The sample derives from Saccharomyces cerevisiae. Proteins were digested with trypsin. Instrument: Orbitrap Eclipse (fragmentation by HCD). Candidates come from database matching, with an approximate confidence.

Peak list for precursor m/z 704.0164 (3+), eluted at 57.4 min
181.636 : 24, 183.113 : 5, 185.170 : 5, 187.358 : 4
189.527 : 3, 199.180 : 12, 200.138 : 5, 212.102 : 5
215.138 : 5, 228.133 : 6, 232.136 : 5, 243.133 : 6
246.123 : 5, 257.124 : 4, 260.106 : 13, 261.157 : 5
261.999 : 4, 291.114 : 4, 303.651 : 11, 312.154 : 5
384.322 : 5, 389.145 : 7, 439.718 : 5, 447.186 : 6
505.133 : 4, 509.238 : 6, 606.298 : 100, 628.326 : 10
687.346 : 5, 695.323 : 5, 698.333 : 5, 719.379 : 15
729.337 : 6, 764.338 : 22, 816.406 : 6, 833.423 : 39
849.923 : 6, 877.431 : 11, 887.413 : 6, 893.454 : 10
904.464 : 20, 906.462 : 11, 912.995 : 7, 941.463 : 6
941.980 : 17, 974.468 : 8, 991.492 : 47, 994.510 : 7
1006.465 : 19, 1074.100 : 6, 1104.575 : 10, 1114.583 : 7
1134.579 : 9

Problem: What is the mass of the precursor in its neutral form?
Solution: Result 2109.027 Da; calc: (m/z − 1.00728) × 3.

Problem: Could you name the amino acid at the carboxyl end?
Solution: Arginine [R].

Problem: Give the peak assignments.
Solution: int. NL-CO 200.138 | int. PN 212.102 | int. LE-CO 215.138 | int. NL 228.133 | y2 232.136 | int. LE 243.133 | int. QGA 257.124 | b2 260.106 | y5^2+ 303.651 | y4 509.238 | y5 606.298 | precursor-NH3^3+ 698.333 | y6 719.379 | b7 764.338 | y7-NH3 816.406 | y7 833.423 | b8 877.431 | y8 904.464 | y9-NH3 974.468 | y9 991.492 | b9 1006.465 | y10 1104.575

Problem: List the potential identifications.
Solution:
1. VC(+57.02)FTQGALEISANLPNYGR (0.99)

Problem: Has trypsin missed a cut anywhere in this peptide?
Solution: No, none.

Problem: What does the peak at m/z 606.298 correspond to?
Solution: That's y5 at m/z 606.298, in other words the last 5 residues (PNYGR), charge 1+.

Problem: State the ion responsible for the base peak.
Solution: The ion y5 gives the peak at m/z 606.298; it corresponds to the last 5 residues (PNYGR), charge 1+.